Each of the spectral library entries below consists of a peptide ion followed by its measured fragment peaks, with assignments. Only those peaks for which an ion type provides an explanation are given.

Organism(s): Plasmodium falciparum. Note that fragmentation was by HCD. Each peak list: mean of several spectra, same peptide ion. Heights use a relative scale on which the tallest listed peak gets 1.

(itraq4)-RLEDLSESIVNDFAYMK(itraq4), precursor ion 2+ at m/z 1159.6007
136.076 = 0.35 "imm. Y"
145.108 = 0.28 "whole tag"
201.124 = 0.08 "internal LS"
291.215 = 1.00 "y1"
422.255 = 0.76 "y2"
537.781 = 0.14 "b8^2"
543.339 = 0.15 "b3"
585.320 = 0.72 "y3"
594.322 = 0.08 "b9^2"
641.340 = 0.15 "b4-17"
656.359 = 0.33 "y4"
658.365 = 0.91 "b4"
758.394 = 0.48 "b12^2"
803.424 = 0.69 "y5"
831.927 = 0.14 "b13^2"
867.444 = 0.18 "b14^2"
987.527 = 0.11 "b7"
1032.495 = 0.13 "y7"
1033.495 = 0.14 "y7 isotope"
1074.559 = 0.09 "b8"
1131.567 = 0.11 "y8"
1150.592 = 0.19 "parent-18^2"
1151.093 = 0.36 "parent-17^2"
1187.643 = 0.11 "b9"
1515.775 = 0.21 "b12"
Conf.: near certain, 99%

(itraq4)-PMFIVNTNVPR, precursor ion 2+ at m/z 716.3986
145.108 = 0.46 "whole tag"
158.092 = 0.20 "y1-17"
175.119 = 0.38 "y1"
242.161 = 0.27 "b1"
272.171 = 0.18 "y2"
345.207 = 0.21 "a2"
371.240 = 0.21 "y3"
373.200 = 0.19 "b2"
485.283 = 0.24 "y4"
492.276 = 0.68 "a3"
520.269 = 0.79 "b3"
530.298 = 0.19 "y9^2"
586.330 = 0.19 "y5"
633.356 = 0.72 "b4"
700.372 = 0.37 "y6"
707.386 = 0.18 "parent-18^2"
732.429 = 0.45 "b5"
799.437 = 1.00 "y7"
846.468 = 0.21 "b6"
912.525 = 0.36 "y8"
1059.593 = 0.36 "y9"
Conf.: near certain, 99%